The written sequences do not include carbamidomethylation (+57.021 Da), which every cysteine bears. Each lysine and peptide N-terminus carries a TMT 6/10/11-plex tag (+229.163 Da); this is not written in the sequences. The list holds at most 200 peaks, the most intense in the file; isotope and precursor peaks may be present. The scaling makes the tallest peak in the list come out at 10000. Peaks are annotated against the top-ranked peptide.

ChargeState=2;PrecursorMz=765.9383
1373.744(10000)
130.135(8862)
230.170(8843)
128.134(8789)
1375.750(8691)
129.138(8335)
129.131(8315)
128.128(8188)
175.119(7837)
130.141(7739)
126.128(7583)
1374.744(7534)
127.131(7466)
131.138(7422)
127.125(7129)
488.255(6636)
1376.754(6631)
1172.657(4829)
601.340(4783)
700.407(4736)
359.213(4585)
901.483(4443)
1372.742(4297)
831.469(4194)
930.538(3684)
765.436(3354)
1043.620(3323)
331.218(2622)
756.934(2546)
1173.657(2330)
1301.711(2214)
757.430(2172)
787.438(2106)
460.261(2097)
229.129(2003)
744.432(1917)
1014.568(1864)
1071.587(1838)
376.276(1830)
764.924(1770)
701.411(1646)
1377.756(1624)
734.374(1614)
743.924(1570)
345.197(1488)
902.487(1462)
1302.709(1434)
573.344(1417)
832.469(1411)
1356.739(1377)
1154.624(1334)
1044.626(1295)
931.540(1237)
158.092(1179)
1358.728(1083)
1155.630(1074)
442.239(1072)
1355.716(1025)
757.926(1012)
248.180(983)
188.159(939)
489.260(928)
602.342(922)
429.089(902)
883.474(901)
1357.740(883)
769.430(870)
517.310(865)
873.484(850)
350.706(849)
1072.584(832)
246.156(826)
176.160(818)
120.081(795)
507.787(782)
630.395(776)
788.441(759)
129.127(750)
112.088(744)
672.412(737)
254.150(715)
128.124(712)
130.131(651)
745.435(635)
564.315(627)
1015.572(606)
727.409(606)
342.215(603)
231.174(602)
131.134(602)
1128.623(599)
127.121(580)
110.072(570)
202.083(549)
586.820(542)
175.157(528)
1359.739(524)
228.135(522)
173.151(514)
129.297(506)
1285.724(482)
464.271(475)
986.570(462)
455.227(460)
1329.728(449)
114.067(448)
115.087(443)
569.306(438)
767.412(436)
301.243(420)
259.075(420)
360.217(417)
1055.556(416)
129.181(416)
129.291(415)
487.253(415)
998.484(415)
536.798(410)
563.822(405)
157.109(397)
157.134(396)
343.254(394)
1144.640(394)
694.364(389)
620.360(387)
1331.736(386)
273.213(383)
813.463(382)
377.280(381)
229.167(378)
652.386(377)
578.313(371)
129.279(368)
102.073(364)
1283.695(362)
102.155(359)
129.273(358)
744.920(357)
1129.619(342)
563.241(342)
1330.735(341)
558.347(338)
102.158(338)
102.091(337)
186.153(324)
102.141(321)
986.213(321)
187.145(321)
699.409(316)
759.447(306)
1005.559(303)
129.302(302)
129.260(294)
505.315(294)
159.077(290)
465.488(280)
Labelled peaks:
175.119 → y1
246.156 → y2
517.310 → y5
630.395 → y6
744.432 → y7
831.469 → y8
930.538 → y9
1043.620 → y10
359.213 → b1
488.255 → b2
601.340 → b3
700.407 → b4
787.438 → b5
901.483 → b6
1014.568 → b7
1071.587 → b8
1285.724 → b10
157.109 → y1-H2O
158.092 → y1-NH3
229.129 → y2-NH3
342.215 → y3-NH3
727.409 → y7-NH3
813.463 → y8-H2O
769.430 → b5-H2O
883.474 → b6-H2O
1154.624 → b9-H2O
331.218 → a1
460.261 → a2
573.344 → a3
672.412 → a4
759.447 → a5
873.484 → a6
986.570 → a7
756.934 → p-H2O 2+
159.077 → internal-GT
202.083 → internal-SN
228.135 → internal-NL
112.088 → imm(R-NH3)
230.170 → whole tag
126.128 → tag reporter
127.121 → tag reporter
127.125 → tag reporter
127.131 → tag reporter
128.124 → tag reporter
128.128 → tag reporter
128.134 → tag reporter
129.127 → tag reporter
129.131 → tag reporter
129.138 → tag reporter
130.131 → tag reporter
130.135 → tag reporter
130.141 → tag reporter
131.134 → tag reporter
131.138 → tag reporter
231.174 → whole tag isotope
360.217 → b1 isotope
489.260 → b2 isotope
602.342 → b3 isotope
701.411 → b4 isotope
745.435 → y7 isotope
757.430 → p-H2O 2+ isotope
757.926 → p-H2O 2+ 2nd isotope
788.441 → b5 isotope
832.469 → y8 isotope
902.487 → b6 isotope
931.540 → y9 isotope
1015.572 → b7 isotope
1044.626 → y10 isotope
1072.584 → b8 isotope
1155.630 → b9-H2O isotope
Rank 1: EELVSNLGTIAR
Confidence: secure
Mods: only the fixed ones
Elemental formula: C63[13C]4H116N17[15N]O22
Explained intensity: 66%
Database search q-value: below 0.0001
Measured neutral mass: 1529.862 Da
Residues the ladder does not order: T9-I10

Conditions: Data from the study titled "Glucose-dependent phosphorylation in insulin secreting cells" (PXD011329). Organism(s): Rattus norvegicus. Digest: trypsin. Spectrometer: LTQ Orbitrap Elite.